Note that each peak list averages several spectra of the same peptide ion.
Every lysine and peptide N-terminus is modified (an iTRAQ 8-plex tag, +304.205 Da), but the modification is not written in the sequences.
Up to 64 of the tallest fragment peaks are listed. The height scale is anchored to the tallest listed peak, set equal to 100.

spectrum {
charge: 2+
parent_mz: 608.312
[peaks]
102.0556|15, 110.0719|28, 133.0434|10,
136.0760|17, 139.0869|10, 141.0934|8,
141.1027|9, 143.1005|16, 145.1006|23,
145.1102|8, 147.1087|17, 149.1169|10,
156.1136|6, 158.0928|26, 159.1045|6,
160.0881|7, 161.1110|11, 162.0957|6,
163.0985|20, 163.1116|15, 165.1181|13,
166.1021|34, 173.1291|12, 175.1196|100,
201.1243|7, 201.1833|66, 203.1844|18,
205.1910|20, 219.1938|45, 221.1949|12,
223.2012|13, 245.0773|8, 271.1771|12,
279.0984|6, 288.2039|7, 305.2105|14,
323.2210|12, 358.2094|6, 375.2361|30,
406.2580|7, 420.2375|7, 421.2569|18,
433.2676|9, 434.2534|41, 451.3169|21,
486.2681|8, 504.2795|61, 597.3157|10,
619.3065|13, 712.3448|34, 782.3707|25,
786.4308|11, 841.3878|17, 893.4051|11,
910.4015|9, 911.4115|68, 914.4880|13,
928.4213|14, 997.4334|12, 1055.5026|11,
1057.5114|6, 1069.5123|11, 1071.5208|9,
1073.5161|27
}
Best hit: EYDESLR (confidence 0.99)
Share of listed intensity explained: 39%
Bonds covered: 6 of 6
Source protein: Small ribosomal subunit protein uS9 (rpsI, P0A7X3)
Protein's organism: Escherichia coli
Order not shown by the fragments: none
Ions assigned: {"y1+": 175.1196, "y2+": 288.2039, "y3+": 375.2361, "y4+": 504.2795, "y5+": 619.3065, "y6+": 782.3707, "b1+": 434.2534, "b2+": 597.3157, "b3+": 712.3448, "b4+": 841.3878, "b5+": 928.4213, "y1-NH3+": 158.0928, "y2-NH3+": 271.1771, "y3-NH3+": 358.2094, "y4-H2O+": 486.2681, "a1+": 406.2580, "Imm-E": 102.0556, "Imm-Y": 136.0760, "tag ion": 305.2105}

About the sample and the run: The sample originates from Escherichia coli. Acquired with HCD fragmentation.